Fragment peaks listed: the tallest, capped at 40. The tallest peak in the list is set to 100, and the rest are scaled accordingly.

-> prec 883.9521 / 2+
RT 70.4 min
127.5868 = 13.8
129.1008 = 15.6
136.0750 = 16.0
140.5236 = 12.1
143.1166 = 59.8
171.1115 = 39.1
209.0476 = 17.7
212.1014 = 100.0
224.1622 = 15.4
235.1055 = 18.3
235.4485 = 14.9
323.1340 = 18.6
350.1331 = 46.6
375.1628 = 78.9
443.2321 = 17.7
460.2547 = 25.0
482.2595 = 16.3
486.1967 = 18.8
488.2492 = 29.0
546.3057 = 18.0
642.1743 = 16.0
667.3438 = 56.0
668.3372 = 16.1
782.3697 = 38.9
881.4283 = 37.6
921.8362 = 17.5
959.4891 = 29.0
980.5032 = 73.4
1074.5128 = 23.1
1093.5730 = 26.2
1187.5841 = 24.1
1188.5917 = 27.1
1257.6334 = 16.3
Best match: GLEPNYIVVDGQTFSK
Chance of being right: 90%
Other candidates: -
Molecular formula: C80H123N19O26; Precursor mass error: +0.6 ppm; Intensity explained: 49%; Cleavages seen: 7 of 15; Source protein: Uncharacterized protein (NITMOv2_3612, A0A0K2GGP3); Position in protein: 2-17; Organism: Nitrospira moscoviensis
Fragment annotation: 375.1628 = internal-PNY | 980.5032 = y9 | 143.1166 = a2 | 667.3438 = y6 | 171.1115 = b2 | 782.3697 = y7 | 881.4283 = y8 | 488.2492 = internal-PNYI | 1093.5730 = y10 | 482.2595 = y4 | 136.0750 = Y immonium | 129.1008 = y1-H2O

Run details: The sample derives from Nitrospira moscoviensis. Recorded for this sample: run type: fraction series; strain: M-1; genome: NZ_CP011801.1; material: cells; medium: NOB mineral salts medium with nitrite; setting: membrane bioreactor, steady state; extract: soluble protein fraction, high pH reversed-phase fractionated; fraction: high pH fraction 3. The enzyme used for digestion was trypsin. The instrument used was Q Exactive.